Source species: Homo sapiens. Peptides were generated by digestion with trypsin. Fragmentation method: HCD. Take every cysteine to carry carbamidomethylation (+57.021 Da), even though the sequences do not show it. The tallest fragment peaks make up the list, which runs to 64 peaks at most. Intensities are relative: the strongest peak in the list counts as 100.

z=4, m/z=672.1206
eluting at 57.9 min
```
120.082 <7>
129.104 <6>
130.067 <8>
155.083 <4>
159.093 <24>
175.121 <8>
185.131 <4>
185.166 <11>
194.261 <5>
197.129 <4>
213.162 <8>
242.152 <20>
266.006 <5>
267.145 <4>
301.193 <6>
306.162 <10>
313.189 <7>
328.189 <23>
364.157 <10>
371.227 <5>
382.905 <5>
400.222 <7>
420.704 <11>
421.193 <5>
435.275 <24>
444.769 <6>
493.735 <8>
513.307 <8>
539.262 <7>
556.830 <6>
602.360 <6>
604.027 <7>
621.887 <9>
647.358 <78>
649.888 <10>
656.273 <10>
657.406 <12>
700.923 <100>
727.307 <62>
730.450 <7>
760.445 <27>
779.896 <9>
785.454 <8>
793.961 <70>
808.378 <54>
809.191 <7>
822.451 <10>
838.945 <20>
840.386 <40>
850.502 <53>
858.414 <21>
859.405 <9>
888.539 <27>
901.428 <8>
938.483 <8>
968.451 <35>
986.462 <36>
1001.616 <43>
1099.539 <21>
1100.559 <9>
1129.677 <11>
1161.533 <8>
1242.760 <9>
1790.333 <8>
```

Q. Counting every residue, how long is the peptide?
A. 23 residues.

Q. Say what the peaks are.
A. 175.121 y1; 435.275 y3; 647.358 y5; 760.445 y6; 888.539 y7; 444.769 y7(2+); 1001.616 y8; 1129.677 y9; 1242.760 y10; 621.887 y10(2+); 657.406 y11(2+); 700.923 y12(2+); 793.961 y13(2+); 850.502 y14(2+); 858.414 b8; 986.462 b9; 493.735 b9(2+); 1099.539 b10; 267.145 y4-NH3(2+); 556.830 y9-NH3(2+); 785.454 y13-NH3(2+); 656.273 b6-H2O; 727.307 b7-H2O; 364.157 b7-H2O(2+); 840.386 b8-H2O; 420.704 b8-H2O(2+); 421.193 b8-NH3(2+); 968.451 b9-H2O; 185.131 int(AL); 242.152 int(LQ); 313.189 int(ALQ); 400.222 int(SALQ); 120.082 imm F; 159.093 imm W

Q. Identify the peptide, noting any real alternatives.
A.
* ESGDREALQLWSALQLKIPDLFR: 0.99

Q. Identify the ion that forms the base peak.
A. m/z 700.923 represents y12(2+), namely the last 12 residues (SALQLKIPDLFR), charge 2+.